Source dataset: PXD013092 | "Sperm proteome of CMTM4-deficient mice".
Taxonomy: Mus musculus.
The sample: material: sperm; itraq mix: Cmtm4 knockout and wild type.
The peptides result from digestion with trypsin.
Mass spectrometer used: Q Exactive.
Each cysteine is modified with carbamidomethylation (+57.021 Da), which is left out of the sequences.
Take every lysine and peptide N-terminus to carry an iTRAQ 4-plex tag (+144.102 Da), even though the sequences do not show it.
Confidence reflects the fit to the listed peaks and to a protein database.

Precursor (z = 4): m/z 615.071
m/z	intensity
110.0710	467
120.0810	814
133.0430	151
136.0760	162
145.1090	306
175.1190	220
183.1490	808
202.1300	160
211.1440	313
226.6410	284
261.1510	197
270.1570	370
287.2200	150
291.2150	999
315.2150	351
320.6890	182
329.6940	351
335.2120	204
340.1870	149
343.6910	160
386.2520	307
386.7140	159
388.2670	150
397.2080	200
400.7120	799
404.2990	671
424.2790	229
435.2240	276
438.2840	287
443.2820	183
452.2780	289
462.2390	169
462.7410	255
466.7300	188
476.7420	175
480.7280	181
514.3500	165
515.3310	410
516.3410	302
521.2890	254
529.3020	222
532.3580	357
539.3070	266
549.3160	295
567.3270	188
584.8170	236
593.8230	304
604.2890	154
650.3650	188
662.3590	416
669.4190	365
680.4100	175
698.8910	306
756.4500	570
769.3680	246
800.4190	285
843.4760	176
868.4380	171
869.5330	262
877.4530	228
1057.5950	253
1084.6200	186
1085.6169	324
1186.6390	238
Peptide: VAHSFNCTPIEGMLSHQLK, probability 99%
Matched intensity: 68%; Protein match: Proliferation-associated protein 2G4 (Pa2g4, P50580); Protein positions: 173-191; Species: Mus musculus; Observed mass: 2456.255 Da
Annotated peaks: 110.0710 imm. H, 120.0810 imm. F, 133.0430 imm. C(cam), 145.1090 intact tag, 183.1490 internal-PI-CO, 211.1440 internal-PI, 226.6410 b_3 2+, 261.1510 b_4-H2O 2+, 270.1570 b_4 2+, 287.2200 a_2, 291.2150 y_1, 315.2150 b_2, 335.2120 y_4 2+, 340.1870 internal-PIE, 343.6910 b_5 2+, 397.2080 internal-PIEG, 400.7120 b_6 2+, 404.2990 y_2, 424.2790 a_3, 452.2780 b_3, 480.7280 b_7 2+, 514.3500 y_3-H2O, 515.3310 y_3-NH3, 529.3020 y_8 2+, 532.3580 y_3, 539.3070 b_4, 584.8170 y_9-H2O 2+, 593.8230 y_9 2+, 650.3650 y_10 2+, 669.4190 y_4, 698.8910 y_11 2+, 756.4500 y_5, 800.4190 b_6, 869.5330 y_6, 877.4530 y_14-H2O 2+, 1057.5950 y_8, 1186.6390 y_9